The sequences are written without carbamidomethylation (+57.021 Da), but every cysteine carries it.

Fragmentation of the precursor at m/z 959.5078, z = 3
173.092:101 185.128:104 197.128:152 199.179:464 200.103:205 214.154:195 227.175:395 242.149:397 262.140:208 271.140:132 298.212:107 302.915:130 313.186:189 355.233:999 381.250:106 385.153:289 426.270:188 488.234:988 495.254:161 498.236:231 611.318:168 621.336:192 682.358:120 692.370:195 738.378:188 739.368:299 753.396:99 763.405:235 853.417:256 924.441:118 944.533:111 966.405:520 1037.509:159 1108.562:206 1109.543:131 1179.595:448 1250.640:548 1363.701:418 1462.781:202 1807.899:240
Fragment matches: 185.128 -> int(IA), 199.179 -> a2+, 200.103 -> int(AQ), 214.154 -> int(IQ-CO), 227.175 -> b2+, 242.149 -> int(IQ), 262.140 -> y2+, 271.140 -> int(AQA), 313.186 -> int(QIA), 355.233 -> b3+, 426.270 -> int(IQIA), 488.234 -> y4+, 682.358 -> y13++, 738.378 -> y6+, 853.417 -> y7+, 924.441 -> y8+, 1037.509 -> y9+, 1108.562 -> y10+, 1179.595 -> y11+, 1250.640 -> y12+, 1363.701 -> y13+, 1462.781 -> y14+, 1807.899 -> y17+
Candidate: IIQIAQAMSLTEDVLAAALADHLPEDK [0.98]
Elemental formula: C126H210N32O42S | Bond coverage: 14 of 26 | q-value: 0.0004 | Precursor neutral mass: 2875.502 Da | Residues whose order the peaks leave open: I4-L10, T11-D13, H22-L23, P24-E25, D26-K27

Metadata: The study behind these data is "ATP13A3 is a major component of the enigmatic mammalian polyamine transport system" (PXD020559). The sample was prepared from Cricetulus griseus. Sample details: strain: CHO cells; material: cells; extract: membrane fraction. The enzyme used for digestion was trypsin. Note that the instrument was Q Exactive HF. The peak lists were processed by MaxQuant, which moves fragments of known charge to their 1+ m/z.